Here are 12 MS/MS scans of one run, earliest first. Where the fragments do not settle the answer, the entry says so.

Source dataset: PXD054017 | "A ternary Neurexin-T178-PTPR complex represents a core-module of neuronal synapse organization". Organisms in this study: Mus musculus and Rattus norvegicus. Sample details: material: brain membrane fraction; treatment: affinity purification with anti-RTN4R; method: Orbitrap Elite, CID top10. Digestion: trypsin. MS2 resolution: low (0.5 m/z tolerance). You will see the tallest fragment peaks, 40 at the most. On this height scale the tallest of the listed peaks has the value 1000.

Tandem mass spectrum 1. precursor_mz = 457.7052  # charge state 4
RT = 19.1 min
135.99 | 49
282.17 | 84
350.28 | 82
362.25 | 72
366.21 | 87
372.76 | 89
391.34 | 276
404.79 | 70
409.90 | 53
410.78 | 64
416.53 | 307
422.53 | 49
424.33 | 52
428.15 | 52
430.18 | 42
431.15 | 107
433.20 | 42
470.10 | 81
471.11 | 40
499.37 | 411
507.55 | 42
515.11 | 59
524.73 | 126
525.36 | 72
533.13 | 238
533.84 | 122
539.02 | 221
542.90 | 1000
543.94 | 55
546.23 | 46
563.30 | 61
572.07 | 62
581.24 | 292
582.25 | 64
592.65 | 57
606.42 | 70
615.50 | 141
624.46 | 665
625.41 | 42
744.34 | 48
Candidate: [+27.9949]-HAESQYSSEPDRTHR, probability 35% or something unlisted, probability 65%
Labelled peaks:
imm(Y): 135.99
b3: 366.21
b6++: 372.76
y6++: 391.34
b7++ or y10+++: 416.53
y8++: 499.37
y9-H2O++: 533.84
y9++: 542.90
b5-H2O: 563.30
b5: 581.24
b5 isotope: 582.25
y10-H2O++: 615.50
y10++: 624.46
b6: 744.34

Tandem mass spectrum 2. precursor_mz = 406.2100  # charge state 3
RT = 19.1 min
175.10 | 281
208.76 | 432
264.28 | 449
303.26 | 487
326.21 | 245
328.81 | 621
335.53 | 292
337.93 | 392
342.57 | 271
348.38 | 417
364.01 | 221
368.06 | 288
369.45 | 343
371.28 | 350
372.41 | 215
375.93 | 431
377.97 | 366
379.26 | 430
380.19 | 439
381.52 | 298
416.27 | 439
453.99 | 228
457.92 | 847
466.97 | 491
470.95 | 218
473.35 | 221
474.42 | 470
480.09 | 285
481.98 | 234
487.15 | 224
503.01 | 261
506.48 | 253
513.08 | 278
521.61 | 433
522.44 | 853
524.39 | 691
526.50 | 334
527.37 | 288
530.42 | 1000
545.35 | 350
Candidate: [+27.9949]-KQEEEEIKR, probability 80% or K[+27.9949]QEEEEIKR, probability 5% or RSQSRSPDQR, probability 5%
Labelled peaks for the first candidate:
y1: 175.10
y2: 303.26
y5++: 337.93
y3: 416.27
b7++: 457.92
y7++: 466.97
y4: 545.35

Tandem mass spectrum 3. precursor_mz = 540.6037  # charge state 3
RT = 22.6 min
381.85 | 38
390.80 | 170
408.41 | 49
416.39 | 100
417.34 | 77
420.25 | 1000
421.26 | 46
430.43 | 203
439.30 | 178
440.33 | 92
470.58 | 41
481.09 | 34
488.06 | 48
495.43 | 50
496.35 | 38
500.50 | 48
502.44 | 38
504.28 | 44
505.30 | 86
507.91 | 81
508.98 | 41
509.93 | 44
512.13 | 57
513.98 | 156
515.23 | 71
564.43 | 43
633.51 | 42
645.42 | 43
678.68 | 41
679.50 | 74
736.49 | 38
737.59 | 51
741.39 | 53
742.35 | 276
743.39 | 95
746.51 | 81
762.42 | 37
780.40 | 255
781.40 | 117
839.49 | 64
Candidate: GRVPPGDTPPGN[+0.9840]GSGPR selected as M+1, probability 50% or something unlisted, probability 50%
Labelled peaks:
b8++: 390.80
y4: 416.39
y9++: 420.25
b9-H2O++: 430.43
b9++: 439.30
b10++: 488.06
b6: 564.43
y7: 645.42
b7: 679.50
y8: 742.35
y8 isotope: 743.39
b8: 780.40
y9: 839.49

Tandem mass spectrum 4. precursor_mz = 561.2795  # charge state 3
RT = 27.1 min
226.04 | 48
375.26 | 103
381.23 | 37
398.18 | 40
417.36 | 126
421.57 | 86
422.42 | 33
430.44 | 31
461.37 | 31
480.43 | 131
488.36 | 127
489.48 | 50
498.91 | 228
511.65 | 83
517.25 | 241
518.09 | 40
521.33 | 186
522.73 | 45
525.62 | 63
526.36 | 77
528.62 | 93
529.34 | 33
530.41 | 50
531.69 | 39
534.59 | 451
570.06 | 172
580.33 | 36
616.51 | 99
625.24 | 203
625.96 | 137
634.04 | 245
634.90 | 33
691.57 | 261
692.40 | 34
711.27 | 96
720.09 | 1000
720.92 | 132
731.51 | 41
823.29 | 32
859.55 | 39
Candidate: [+27.9949]-SQGDQAAHQDKILSR, probability 80% or S[+27.9949]QGDQAAHQDKILSR, probability 10% or something unlisted, probability 10%
Localization is not certain.
Labelled peaks for the first candidate:
b2-H2O: 226.04
y3: 375.26
b4-H2O: 398.18
y7++: 430.44
y13+++: 480.43
y4: 488.36
y4 isotope: 489.48
y8++: 498.91
y9++: 534.59
y10++: 570.06
y5: 616.51
y11++: 634.04
y12++: 691.57
y13++: 720.09
y6: 731.51
b8: 823.29
y7: 859.55

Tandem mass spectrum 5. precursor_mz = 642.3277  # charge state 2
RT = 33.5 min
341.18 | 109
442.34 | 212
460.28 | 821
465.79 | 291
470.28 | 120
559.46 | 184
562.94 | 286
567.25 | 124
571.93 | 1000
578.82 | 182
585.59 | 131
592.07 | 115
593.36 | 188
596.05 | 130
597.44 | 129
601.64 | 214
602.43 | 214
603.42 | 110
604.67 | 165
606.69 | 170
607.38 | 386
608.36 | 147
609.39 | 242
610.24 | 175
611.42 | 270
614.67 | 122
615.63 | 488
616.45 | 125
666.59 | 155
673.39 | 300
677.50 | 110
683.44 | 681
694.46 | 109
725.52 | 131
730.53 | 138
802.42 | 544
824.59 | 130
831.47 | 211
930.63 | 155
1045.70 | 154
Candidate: [+27.9949]-IPDKENVPSEK, probability 90%
Order not fixed by the main ion series: P8-K11
Labelled peaks:
y4-H2O: 442.34
y4: 460.28
y5: 559.46
y10++: 571.93
b5-H2O: 593.36
b5: 611.42
y6: 673.39
b6: 725.52
y7: 802.42
b7: 824.59
y8: 930.63
y9: 1045.70

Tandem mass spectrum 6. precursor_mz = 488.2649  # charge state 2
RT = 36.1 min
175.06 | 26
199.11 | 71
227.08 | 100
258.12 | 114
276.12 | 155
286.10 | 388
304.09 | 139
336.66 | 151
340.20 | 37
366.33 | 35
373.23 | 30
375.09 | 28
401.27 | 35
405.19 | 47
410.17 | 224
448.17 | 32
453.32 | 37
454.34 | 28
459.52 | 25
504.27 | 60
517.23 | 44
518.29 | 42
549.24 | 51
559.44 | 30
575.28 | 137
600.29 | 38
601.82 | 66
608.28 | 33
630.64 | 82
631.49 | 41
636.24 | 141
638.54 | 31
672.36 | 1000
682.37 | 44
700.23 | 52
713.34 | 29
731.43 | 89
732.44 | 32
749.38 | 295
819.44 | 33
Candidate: [+27.9949]-KFPAVETR, probability 75% or K[+27.9949]FPAVETR, probability 15%
Localization is not certain.
Labelled peaks for the first candidate:
y1: 175.06
y2-H2O: 258.12
y2 or a2: 276.12
b2-H2O or b5++: 286.10
b2: 304.09
y6++: 336.66
a3: 373.23
y3: 405.19
y7++: 410.17
y4: 504.27
y5: 575.28
y6: 672.36
b6-H2O: 682.37
b6: 700.23
y7: 819.44

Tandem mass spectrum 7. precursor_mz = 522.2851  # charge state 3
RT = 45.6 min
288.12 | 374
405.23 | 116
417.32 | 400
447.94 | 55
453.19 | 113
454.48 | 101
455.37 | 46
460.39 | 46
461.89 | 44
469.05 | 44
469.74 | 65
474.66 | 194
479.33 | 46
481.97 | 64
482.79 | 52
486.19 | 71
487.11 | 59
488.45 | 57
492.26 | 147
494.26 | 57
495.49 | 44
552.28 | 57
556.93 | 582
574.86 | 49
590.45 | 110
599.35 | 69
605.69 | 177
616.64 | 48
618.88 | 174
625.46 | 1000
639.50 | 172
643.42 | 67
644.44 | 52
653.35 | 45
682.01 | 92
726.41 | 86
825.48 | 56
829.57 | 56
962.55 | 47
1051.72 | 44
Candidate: [+27.9949]-SSIHVTRLEPELR, probability 80% or something unlisted, probability 20%
Labelled peaks:
y2 or a3: 288.12
b7++: 405.23
y3: 417.32
b4: 453.19
b8++: 461.89
b5: 552.28
y9++: 556.93
b10++: 574.86
y10++: 625.46
b11++: 639.50
y5: 643.42
b6: 653.35
y11++: 682.01
b9: 1051.72

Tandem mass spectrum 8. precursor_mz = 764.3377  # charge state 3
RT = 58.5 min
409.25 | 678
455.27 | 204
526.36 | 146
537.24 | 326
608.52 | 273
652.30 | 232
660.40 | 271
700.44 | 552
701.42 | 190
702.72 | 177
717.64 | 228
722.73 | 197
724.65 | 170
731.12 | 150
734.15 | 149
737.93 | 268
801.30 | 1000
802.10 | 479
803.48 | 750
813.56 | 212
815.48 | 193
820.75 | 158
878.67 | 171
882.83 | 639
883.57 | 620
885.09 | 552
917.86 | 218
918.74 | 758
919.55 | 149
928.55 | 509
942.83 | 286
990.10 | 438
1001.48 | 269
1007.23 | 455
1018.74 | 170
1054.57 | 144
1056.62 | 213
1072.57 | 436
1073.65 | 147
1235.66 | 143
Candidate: [+27.9949]-HLEEDYADAYQDLYQPHR, probability 85% or something unlisted, probability 15%
Order not fixed by the main ion series: H1-L2, E4-D5, A7-D8, Y14-Q15, P16-R18
Labelled peaks:
y3: 409.25
b5: 652.30
y5: 700.44
y5 isotope: 701.42
y6: 813.56
b6: 815.48
y13++: 820.75
y7: 928.55
y15++: 942.83
b8: 1001.48
y16++: 1007.23
y17-H2O++ or b9-H2O: 1054.57
y8: 1056.62
b9: 1072.57
b9 isotope: 1073.65
b10: 1235.66

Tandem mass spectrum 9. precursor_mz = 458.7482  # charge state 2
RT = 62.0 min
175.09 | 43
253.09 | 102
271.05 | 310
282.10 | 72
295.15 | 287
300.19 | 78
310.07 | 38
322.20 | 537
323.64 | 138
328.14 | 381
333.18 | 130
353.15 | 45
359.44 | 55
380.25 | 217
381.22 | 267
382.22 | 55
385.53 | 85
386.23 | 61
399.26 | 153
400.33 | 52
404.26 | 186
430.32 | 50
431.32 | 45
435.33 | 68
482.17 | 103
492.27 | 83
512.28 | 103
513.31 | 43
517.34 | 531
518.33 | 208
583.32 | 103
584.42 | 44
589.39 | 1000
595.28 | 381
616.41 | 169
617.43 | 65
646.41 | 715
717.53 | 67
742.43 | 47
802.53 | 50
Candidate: [+27.9949]-ELGPGLFR, probability 90%
Order not fixed by the main ion series: none
Labelled peaks:
y1: 175.09
b2-H2O: 253.09
b2: 271.05
y5++: 295.15
a3: 300.19
b3-H2O: 310.07
y2: 322.20
y6++: 323.64
b3: 328.14
y7++: 380.25
y3: 435.33
b5: 482.17
y4: 492.27
y5: 589.39
b6: 595.28
y6: 646.41

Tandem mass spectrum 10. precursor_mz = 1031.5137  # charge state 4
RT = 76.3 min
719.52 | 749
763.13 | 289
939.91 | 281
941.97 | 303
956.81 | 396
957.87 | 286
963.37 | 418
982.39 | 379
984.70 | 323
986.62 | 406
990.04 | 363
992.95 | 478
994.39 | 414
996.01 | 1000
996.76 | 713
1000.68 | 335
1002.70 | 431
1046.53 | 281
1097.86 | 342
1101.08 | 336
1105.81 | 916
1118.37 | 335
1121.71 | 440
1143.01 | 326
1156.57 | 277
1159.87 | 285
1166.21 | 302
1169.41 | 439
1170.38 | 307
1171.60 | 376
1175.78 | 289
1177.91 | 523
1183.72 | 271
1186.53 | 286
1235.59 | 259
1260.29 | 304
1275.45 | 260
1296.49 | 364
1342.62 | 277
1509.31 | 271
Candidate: TWAVSSVDTVLSPTSPGNLPQPESFSPPSSISNIAFYNK selected as M+1, probability 50% or TWAVSSVDTVLSPTSPGN[+0.9840]LPQPESFSPPSSISNIAFYNK, probability 5% or something unlisted, probability 45%
The 1 Da shift has two readings: isotope or deamidation.
Labelled peaks for the first candidate:
y13++: 719.52
y14++: 763.13
b19++ or y8: 956.81
b10: 1046.53
y20++: 1105.81
b22++: 1118.37
y10: 1156.57
y24++: 1296.49

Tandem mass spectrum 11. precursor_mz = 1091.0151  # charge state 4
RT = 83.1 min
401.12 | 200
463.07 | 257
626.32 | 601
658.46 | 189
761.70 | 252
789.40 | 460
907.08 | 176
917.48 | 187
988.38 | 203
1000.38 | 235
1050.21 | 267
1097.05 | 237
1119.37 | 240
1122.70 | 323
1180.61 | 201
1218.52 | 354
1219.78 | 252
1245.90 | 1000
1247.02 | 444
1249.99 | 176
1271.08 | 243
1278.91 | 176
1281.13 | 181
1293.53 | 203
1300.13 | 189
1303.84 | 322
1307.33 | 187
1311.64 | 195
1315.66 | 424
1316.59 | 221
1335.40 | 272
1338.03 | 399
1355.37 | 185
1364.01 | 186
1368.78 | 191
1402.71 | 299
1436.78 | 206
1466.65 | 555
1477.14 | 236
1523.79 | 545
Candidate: LFQSFSDALIDGDPQAALEELTKALEQNPDDAQYYC[+57.0215]QR selected as M+1, probability 60% or LFQSFSDALIDGDPQAALEELTKALEQ[+0.9840]NPDDAQYYC[+57.0215]QR, probability 10% or LFQSFSDALIDGDPQ[+0.9840]AALEELTKALEQNPDDAQYYC[+57.0215]QR, probability 5% or something unlisted, probability 25%
Labelled peaks for the first candidate:
y3: 463.07
y4: 626.32
y10++: 658.46
y5: 789.40
y6: 917.48
y7: 988.38
b10: 1122.70
y9: 1218.52
b11-H2O: 1219.78
b23++: 1245.90
b24++: 1281.13
y10: 1315.66
y10 isotope: 1316.59
b25++: 1338.03
y23++: 1364.01
b27++: 1466.65

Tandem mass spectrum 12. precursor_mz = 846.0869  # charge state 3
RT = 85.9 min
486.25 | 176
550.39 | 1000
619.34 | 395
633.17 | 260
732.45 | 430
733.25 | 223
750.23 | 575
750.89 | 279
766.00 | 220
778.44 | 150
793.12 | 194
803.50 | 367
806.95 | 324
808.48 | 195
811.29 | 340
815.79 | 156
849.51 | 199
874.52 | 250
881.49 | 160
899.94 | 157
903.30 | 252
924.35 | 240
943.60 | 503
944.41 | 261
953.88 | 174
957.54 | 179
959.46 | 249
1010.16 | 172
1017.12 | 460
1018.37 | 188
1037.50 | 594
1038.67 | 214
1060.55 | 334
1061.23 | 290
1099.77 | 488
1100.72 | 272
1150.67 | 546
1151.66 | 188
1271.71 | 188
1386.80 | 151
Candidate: [+27.9949]-LFQSFSDALIDGDPQAALEELTK, probability 50% or LFQS[+27.9949]FSDALIDGDPQAALEELTK, probability 10% or something unlisted, probability 40%
Localization is not certain.
Labelled peaks for the first candidate:
b4-H2O: 486.25
y10++: 550.39
y5: 619.34
y6: 732.45
y14++: 750.23
y7: 803.50
y15++: 806.95
y8: 874.52
y17++: 899.94
b17++: 903.30
b8: 924.35
y18++: 943.60
b18++: 959.46
y19++: 1017.12
b9: 1037.50
b9 isotope: 1038.67
y20++: 1060.55
y10: 1099.77
y10 isotope: 1100.72
b10: 1150.67
b10 isotope: 1151.66
y12: 1271.71
y13: 1386.80